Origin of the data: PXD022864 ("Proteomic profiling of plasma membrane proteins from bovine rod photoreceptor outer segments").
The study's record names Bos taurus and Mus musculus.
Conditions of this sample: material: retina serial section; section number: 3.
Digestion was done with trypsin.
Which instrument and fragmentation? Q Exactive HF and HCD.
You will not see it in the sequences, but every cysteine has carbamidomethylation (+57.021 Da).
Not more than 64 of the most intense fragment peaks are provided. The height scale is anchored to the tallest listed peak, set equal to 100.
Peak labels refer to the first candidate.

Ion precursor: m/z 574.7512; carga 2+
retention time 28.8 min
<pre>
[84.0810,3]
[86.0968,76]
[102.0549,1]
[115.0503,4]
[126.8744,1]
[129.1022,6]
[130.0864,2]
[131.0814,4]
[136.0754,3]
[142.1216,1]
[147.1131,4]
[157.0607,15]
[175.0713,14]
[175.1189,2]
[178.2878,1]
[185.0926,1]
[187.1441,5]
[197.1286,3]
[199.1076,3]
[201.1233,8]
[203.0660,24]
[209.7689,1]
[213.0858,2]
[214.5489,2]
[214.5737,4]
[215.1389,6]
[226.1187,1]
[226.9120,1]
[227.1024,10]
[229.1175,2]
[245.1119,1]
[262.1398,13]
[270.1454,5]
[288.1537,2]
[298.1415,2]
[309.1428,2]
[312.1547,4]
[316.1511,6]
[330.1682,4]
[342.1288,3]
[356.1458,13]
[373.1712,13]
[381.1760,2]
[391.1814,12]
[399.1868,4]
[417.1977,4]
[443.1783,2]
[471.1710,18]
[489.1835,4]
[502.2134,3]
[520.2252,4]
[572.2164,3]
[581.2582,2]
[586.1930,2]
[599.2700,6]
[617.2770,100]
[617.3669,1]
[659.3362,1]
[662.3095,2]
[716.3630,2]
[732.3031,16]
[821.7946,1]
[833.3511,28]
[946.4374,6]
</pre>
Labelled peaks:
mz,ion
147.1131,y(1)
262.1398,y(2)
391.1814,y(3)
520.2252,y(4)
617.2770,y(5)
309.1428,y(5)^2+
732.3031,y(6)
833.3511,y(7)
946.4374,y(8)
203.0660,b(2)
316.1511,b(3)
417.1977,b(4)
129.1022,y(1)-18
130.0864,y(1)-17
245.1119,y(2)-17
373.1712,y(3)-18
502.2134,y(4)-18
599.2700,y(5)-18
298.1415,b(3)-18
399.1868,b(4)-18
175.0713,a(2)
288.1537,a(3)
185.0926,int(DP-28)
187.1441,int(IT-28)
197.1286,int(IT-18)
199.1076,int(PE-28)
201.1233,int(DI-28)
213.0858,int(DP)
215.1389,int(IT)
227.1024,int(PE)
229.1175,int(DI)
312.1547,int(DIT-18)
330.1682,int(DIT)
342.1288,int(DPE)
356.1458,int(PEE)
443.1783,int(TDPE)
471.1710,int(DPEE)
84.0810,K-17 immonium
86.0968,L/I immonium
102.0549,E immonium
Ranked matches:
1. SDITDPEEDK (confidence 99%)
Calculated monoisotopic mass: 1147.4881 Da
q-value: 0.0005
From protein: S-arrestin (Sag, P20443)
Measured neutral mass: 1147.488 Da
Residues the ladder does not order: S1-D2